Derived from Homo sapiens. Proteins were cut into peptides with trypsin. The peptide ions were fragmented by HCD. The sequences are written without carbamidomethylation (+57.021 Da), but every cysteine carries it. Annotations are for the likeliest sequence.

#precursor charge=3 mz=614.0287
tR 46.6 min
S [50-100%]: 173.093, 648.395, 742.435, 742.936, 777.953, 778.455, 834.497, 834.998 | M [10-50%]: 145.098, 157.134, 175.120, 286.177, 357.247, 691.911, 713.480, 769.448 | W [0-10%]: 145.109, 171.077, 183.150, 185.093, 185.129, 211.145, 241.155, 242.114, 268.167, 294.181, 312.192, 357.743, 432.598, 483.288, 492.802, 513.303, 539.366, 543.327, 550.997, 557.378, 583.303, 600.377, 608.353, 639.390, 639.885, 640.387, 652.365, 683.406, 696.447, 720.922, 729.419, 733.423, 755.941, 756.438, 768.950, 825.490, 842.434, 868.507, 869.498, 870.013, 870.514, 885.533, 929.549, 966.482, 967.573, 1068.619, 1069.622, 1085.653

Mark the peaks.
* 145.098 = a2
* 157.134 = int. AL-28
* 173.093 = b2
* 175.120 = y1
* 183.150 = int. PI-28
* 185.093 = int. SP
* 185.129 = int. AL
* 211.145 = int. PI
* 268.167 = b3-18
* 286.177 = b3
* 294.181 = int. PIT-18
* 312.192 = int. PIT
* 357.247 = y6^2
* 492.802 = y9^2
* 543.327 = y10^2
* 608.353 = parent-17^3
* 639.390 = y12-18^2
* 639.885 = y12-17^2
* 640.387 = y12-17^2+i
* 648.395 = y12^2
* 691.911 = y13^2
* 696.447 = y6-17
* 713.480 = y6
* 742.435 = y14^2
* 742.936 = y14^2+i
* 768.950 = y15-18^2
* 769.448 = y15-17^2
* 777.953 = y15^2
* 778.455 = y15^2+i
* 825.490 = y16-18^2
* 834.497 = y16^2
* 834.998 = y16^2+i
* 868.507 = y8-17
* 870.013 = y17^2
* 870.514 = y17^2+i
* 885.533 = y8
* 967.573 = y9-17
* 1068.619 = y10-17
* 1069.622 = y10-17+i
* 1085.653 = y10

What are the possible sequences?
1. TALATSPITVGDLGIVRR, 99%

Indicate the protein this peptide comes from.
Probable splicing factor YJU2B (YJU2B, P13994), residues 281 to 298.

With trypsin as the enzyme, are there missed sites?
The count is 1, after R17.

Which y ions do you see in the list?
y1, y6, y8, y9, y10, y12, y13, y14, y15, y16 and y17.

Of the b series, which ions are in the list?
b2 and b3.